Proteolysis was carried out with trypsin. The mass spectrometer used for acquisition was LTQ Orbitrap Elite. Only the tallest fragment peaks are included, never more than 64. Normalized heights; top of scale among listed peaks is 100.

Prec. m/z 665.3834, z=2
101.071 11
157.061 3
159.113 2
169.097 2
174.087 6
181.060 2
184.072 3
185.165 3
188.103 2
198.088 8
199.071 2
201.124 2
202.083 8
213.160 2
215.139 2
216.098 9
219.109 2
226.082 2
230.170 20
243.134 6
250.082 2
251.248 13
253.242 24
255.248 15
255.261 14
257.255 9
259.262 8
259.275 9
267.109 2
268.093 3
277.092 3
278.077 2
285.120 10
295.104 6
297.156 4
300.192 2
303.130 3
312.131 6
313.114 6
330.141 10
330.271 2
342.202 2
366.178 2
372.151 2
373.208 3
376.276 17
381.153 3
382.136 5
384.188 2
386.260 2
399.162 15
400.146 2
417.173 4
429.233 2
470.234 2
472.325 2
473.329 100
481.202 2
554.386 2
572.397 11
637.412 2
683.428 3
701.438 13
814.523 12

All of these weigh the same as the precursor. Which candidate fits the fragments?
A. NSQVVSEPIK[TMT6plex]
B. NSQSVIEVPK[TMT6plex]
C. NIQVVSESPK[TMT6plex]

Answer: B, NSQSVIEVPK[TMT6plex].

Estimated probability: 0.99
Peak labels: 101.071 (imm. Q), 174.087 (a2), 184.072 (b2-H2O), 185.165 (internal-VI-CO), 188.103 (internal-SQ-CO), 198.088 (internal-SQ-H2O), 202.083 (b2), 213.160 (internal-VI), 215.139 (internal-IE-CO), 216.098 (internal-SQ), 230.170 (intact tag), 243.134 (internal-IE), 285.120 (internal-SQS-H2O), 300.192 (internal-SVI), 303.130 (internal-SQS), 312.131 (b3-H2O), 313.114 (b3-NH3), 330.141 (b3), 342.202 (internal-VIE), 376.276 (y1), 399.162 (b4-H2O), 400.146 (b4-NH3), 417.173 (b4), 429.233 (internal-SVIE), 473.329 (y2), 554.386 (y3-H2O), 572.397 (y3), 683.428 (y4-H2O), 701.438 (y4), 814.523 (y5)